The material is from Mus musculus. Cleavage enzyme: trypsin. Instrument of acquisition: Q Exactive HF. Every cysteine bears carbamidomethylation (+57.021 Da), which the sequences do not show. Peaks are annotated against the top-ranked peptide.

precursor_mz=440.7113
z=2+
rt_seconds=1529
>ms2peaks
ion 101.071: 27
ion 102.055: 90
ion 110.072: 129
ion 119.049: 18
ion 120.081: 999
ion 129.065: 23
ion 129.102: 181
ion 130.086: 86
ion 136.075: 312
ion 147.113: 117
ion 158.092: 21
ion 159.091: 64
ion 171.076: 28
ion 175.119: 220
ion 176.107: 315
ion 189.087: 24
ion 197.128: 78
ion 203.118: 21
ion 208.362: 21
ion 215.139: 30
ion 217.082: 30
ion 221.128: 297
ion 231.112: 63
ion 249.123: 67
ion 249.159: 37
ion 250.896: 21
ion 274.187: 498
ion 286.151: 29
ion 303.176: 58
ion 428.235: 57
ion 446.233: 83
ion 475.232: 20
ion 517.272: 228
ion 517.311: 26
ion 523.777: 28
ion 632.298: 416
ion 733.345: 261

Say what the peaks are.
ion	m/z
y1+	175.119
y2+	274.187
y4+	446.233
y5+	517.272
y6+	632.298
y7+	733.345
b2+	249.123
y1-NH3+	158.092
b2-H2O+	231.112
a2+	221.128
int(AG-CO)	101.071
int(AG)	129.065
int(TD-CO)	189.087
int(TD)	217.082
immonium F	120.081

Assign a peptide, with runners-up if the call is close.
FTDAGDVR
ID confidence: 99%
Runners-up: none close

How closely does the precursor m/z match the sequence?
Referenced to the computed m/z of 440.7116, the error is -0.7 ppm.